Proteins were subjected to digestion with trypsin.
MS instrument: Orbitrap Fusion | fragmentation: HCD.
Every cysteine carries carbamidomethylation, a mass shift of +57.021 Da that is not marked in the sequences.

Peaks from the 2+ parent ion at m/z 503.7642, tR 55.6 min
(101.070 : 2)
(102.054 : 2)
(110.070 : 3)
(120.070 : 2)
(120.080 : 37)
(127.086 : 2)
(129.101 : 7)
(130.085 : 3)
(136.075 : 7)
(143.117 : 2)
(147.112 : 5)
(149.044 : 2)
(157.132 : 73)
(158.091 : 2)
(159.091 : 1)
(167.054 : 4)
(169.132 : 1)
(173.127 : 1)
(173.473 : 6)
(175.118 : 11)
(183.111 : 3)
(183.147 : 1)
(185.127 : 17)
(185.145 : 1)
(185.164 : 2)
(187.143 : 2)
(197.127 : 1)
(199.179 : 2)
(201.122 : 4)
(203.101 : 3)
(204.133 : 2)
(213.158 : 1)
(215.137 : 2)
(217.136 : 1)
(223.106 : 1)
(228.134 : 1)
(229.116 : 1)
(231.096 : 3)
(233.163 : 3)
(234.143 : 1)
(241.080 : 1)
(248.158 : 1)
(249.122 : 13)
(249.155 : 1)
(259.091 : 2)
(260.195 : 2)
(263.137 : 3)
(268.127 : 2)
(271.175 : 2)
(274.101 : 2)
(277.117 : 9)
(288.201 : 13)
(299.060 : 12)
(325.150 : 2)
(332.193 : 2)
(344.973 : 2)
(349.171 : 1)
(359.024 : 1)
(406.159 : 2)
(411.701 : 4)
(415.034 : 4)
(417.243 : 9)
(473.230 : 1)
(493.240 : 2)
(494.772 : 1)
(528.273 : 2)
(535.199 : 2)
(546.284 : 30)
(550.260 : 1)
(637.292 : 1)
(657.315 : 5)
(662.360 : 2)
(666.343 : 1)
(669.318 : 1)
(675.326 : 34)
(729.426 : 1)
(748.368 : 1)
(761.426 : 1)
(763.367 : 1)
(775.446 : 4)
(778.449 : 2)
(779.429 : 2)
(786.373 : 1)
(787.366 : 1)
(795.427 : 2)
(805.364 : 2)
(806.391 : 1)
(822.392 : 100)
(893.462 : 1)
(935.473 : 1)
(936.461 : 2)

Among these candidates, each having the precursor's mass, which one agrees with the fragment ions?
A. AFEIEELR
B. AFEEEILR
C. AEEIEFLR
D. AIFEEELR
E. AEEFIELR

Choose D, AIFEEELR. The number of matched b and y ions is 5 for A, 3 for B, 3 for C, 10 for D and 4 for E.

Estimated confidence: 99%
Fragment matches: y1 (175.118), y2 (288.201), y3 (417.243), y4 (546.284), y5 (675.326), y6 (822.392), y6^2+ (411.701), y7 (935.473), b2 (185.127), b3 (332.193), y1-NH3 (158.091), y2-NH3 (271.175), y4-H2O (528.273), y5-H2O (657.315), y6-NH3 (805.364), a2 (157.132), internal EE-CO (231.096), internal EE-H2O (241.080), internal FE-CO (249.122), internal EE (259.091), internal FE (277.117), internal FEE (406.159), internal FEEE (535.199), E immonium (102.054), F immonium (120.080)